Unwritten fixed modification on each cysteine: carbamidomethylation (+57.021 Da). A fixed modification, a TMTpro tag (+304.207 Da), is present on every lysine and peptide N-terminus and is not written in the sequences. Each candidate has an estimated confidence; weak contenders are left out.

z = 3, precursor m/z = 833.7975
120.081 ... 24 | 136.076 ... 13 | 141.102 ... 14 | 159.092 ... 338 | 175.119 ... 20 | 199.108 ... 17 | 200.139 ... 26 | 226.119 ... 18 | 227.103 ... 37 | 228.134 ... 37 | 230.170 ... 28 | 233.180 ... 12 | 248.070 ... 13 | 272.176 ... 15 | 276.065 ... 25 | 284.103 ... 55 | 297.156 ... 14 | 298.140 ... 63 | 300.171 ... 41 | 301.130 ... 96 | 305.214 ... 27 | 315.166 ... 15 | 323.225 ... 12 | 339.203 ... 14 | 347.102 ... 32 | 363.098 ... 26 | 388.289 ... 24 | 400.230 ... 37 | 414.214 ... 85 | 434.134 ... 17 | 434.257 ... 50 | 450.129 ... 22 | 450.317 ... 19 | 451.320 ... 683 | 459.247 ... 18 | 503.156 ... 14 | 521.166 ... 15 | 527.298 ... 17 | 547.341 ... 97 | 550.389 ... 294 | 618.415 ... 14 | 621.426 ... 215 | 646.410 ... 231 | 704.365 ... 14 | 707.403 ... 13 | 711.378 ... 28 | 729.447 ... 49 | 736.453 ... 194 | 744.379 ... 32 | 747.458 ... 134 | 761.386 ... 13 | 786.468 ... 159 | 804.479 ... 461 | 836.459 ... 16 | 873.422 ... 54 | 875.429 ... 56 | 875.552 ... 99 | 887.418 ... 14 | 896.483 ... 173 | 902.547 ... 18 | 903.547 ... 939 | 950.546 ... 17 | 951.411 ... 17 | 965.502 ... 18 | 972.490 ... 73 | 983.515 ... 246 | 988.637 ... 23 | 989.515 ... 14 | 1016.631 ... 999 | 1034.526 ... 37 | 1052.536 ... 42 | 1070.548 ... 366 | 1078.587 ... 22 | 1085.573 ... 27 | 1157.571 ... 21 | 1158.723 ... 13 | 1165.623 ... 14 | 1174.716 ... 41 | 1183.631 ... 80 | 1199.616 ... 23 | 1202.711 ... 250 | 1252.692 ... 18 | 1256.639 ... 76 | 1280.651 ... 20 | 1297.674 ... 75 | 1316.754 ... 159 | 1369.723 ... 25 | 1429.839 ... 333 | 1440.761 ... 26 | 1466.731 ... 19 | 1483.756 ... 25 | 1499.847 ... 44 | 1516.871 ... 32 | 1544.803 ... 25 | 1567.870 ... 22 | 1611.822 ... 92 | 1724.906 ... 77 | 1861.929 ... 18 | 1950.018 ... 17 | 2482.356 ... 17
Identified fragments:
451.32 y(1) +K
550.39 y(2) +V
621.43 y(3) +A
736.45 y(4) +D
896.48 y(5) +C
983.52 y(6) +S
1070.55 y(7) +S
1183.63 y(8) +L
1297.67 y(9) +N
1483.76 y(10) +W
434.26 b(1) +E
547.34 b(2) +L
646.41 b(3) +V
747.46 b(4) +T
804.48 b(5) +G
903.55 b(6) +V
1016.63 b(7) +L
1202.71 b(8) +W
1316.75 b(9) +N
1429.84 b(10) +L
1516.87 b(11) +S
965.50 y(6)-H2O
1052.54 y(7)-H2O
1165.62 y(8)-H2O
1280.65 y(9)-NH3
1466.73 y(10)-NH3
729.45 b(4)-H2O
786.47 b(5)-H2O
1499.85 b(11)-NH3
1861.93 b(14)-NH3
618.42 a(3)
875.55 a(6)
988.64 a(7)
1174.72 a(8)
200.14 internal NL-CO
228.13 internal NL
248.07 internal SC
272.18 internal LW-CO
276.07 internal CD
297.16 internal NLS-H2O
300.17 internal LW
301.13 internal WN
315.17 internal NLS
347.10 internal CDA
363.10 internal SCD
414.21 internal LWN
434.13 internal SCDA
450.13 internal SSCD
527.30 internal LWNL
159.09 Imm-W
305.21 whole tag
Sequence: ELVTGVLWNLSSCDAVK (99%)
Mods: only the fixed ones | Calculated monoisotopic mass: 2498.3700 Da | Intensity explained: 84% | Backbone bonds with an ion: 16 of 16 | Precursor neutral mass: 2498.371 Da | Residues the ladder does not order: none

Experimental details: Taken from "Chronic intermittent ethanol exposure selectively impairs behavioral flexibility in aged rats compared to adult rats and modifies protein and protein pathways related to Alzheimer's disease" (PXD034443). Taxonomy: Rattus norvegicus. Recorded for this sample: material: hippocampus; time: young adult (8 weeks old at start); tmt mix: ethanol gavage and water gavage rats; fraction: 16. The protein sample was treated with trypsin for digestion. The instrument used was Q Exactive HF.